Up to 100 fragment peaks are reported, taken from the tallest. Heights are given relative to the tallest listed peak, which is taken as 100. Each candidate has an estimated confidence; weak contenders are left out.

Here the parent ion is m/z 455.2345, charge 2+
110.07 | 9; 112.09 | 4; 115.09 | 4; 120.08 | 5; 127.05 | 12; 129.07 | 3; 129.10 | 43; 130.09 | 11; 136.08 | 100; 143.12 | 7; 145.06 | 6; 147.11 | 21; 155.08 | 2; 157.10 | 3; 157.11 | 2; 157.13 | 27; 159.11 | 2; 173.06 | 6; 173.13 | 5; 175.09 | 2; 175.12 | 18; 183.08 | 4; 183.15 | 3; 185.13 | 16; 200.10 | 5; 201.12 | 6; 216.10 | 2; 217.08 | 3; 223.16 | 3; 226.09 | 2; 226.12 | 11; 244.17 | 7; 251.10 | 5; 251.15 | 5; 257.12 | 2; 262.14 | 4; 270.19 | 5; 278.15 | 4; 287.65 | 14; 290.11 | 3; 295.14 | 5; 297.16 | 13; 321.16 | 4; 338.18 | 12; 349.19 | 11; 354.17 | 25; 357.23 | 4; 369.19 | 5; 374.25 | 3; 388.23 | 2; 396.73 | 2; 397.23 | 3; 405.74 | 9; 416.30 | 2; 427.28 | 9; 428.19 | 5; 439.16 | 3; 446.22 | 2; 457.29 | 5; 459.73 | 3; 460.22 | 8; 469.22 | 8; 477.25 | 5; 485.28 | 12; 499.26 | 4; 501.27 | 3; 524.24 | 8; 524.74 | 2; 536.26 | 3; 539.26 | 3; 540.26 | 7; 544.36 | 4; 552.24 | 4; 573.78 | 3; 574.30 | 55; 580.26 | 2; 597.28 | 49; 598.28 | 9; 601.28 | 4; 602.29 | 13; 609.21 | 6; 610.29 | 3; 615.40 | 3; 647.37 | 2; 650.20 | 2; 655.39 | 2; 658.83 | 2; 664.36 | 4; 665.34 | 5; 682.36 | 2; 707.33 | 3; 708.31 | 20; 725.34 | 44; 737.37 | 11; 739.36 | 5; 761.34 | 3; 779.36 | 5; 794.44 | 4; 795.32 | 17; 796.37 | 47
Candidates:
1. IAQGAMYR | 0.99
Modifications: none; Formula: C39H64N12O11S; Theoretical neutral mass: 908.4538 Da; Error: +0.7 ppm; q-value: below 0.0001; Neutral mass: 908.454 Da
Assignments: 136.08 = Imm-Y, 597.28 = y5, 796.37 = y7, 725.34 = y6, 157.13 = a2, 708.31 = y6-17, 175.12 = y1, 185.13 = b2, 338.18 = y2, 469.22 = y3, 540.26 = y4, 779.36 = y7-17, 321.16 = y2-17, 112.09 = Imm-R-17, 257.12 = internal AQG, 580.26 = y5-17

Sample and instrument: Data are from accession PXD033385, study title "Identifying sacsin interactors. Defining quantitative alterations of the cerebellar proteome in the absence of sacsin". Species in the dataset: Homo sapiens and Mus musculus. Proteins were proteolysed with trypsin. Spectra were acquired by HCD fragmentation.